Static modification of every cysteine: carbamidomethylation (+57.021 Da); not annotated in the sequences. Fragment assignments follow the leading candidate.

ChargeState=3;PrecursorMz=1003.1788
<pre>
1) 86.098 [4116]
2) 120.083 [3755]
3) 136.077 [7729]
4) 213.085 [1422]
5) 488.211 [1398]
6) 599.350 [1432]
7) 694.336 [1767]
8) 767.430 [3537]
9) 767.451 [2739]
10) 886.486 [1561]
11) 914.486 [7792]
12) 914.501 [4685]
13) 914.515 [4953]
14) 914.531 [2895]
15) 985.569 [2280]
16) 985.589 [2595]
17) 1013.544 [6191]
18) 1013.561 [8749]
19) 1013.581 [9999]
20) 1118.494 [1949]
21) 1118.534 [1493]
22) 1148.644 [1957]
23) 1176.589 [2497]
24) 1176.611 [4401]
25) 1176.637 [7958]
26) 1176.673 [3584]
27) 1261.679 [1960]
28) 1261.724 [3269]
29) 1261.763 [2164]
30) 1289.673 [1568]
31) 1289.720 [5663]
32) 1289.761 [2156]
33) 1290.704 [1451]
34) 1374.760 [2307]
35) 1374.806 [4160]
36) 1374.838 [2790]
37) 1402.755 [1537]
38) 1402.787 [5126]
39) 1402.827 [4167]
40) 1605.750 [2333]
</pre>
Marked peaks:
y6: 694.336
y11: 1118.534
y15: 1605.750
b5: 599.350
b7: 767.451
b8: 914.515
b9: 1013.581
b10: 1176.637
b11: 1289.720
b12: 1402.827
a9: 985.589
a10: 1148.644
Imm-L/I: 86.098
Imm-F: 120.083
Imm-Y: 136.077
ID: LRTEVPAFVYLIPDFQNPGGVTTSEEK
Certainty: good, 90%
PTMs: none; Molecular formula: C137H211N33O43; Error: -6.4 ppm; Explained intensity: 43%; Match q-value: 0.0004; Order taken from the database: L1-V5, P6-A7, P13-Q16, N17-V21, T22-K27

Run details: The sample was sourced from Streptomyces globisporus. Experimental condition: material: mycelium; setting: rhizosphere isolate of wild medicinal plants; medium: ISP-4 broth; time: 3 days growth; extract: intracellular proteins, tryptic digest. Digestion was done with trypsin. The experiment used TripleTOF 5600 as its mass spectrometer.